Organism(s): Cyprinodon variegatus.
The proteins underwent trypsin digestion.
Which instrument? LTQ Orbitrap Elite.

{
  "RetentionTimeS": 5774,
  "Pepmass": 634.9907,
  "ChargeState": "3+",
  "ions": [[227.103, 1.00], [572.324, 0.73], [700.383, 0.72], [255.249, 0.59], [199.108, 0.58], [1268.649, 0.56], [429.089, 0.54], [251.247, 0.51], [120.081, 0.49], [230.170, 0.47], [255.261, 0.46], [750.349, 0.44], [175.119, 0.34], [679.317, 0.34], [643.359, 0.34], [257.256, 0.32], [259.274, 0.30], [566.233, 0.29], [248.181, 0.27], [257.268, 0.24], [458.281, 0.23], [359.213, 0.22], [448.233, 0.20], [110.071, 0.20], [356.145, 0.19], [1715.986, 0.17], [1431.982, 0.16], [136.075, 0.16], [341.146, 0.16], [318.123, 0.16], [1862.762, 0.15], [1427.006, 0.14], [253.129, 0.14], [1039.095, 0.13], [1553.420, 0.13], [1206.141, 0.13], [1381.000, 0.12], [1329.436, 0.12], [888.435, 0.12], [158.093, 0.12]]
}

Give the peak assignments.
  572.324 b3
  700.383 b5
  230.170 tag ion
  750.349 y7
  175.119 y1
  679.317 y6
  643.359 b4
  566.233 y5
  458.281 b2
  359.213 b1
  341.146 int. PEN
  158.093 y1-NH3

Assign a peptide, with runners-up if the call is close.
[TMT6plex]-EVNAGPENLAISC[Carbamidomethyl]GSR
Conf.: secure
Also possible: -